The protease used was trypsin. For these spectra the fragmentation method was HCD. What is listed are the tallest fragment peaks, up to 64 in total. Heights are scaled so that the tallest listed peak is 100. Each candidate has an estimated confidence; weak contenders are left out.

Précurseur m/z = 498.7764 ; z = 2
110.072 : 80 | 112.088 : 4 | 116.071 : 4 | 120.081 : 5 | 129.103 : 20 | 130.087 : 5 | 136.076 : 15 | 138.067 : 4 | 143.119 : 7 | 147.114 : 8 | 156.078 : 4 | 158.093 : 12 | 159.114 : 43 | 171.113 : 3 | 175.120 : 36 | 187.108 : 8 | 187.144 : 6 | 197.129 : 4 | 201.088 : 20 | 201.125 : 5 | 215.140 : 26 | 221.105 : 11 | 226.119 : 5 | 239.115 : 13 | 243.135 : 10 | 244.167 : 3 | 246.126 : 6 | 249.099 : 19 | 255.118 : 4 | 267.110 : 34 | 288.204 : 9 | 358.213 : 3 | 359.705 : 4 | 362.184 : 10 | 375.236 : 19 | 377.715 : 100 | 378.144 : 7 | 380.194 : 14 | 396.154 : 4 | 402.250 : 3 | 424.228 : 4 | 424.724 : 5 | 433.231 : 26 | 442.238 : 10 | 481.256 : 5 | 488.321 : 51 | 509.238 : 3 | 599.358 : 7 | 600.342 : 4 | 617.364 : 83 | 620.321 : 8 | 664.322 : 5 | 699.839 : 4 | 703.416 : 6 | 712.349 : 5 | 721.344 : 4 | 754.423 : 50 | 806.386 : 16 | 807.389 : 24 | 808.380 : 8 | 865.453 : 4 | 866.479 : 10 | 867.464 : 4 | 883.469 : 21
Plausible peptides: {"IEHELSLR": "99%"}
PTMs: none
Formula: C43H73N13O14
Precursor mass error: -1.8 ppm
Explained intensity: 69%
Residues the ladder does not order: none
Interpreted peaks:
y1	175.120
y2	288.204
y3	375.236
y4	488.321
y5	617.364
y6	754.423
y6 2+	377.715
y7	883.469
y7 2+	442.238
b2	243.135
b3	380.194
b4	509.238
y1-NH3	158.093
y3-NH3	358.213
y5-H2O	599.358
y5-NH3	600.342
y7-H2O	865.453
y7-H2O 2+	433.231
b3-H2O	362.184
a2	215.140
int LS	201.125
int EH-CO	239.115
int EH-H2O	249.099
int EH	267.110
int EHE-H2O	378.144
int EHE	396.154
imm. H	110.072
imm. R-NH3	112.088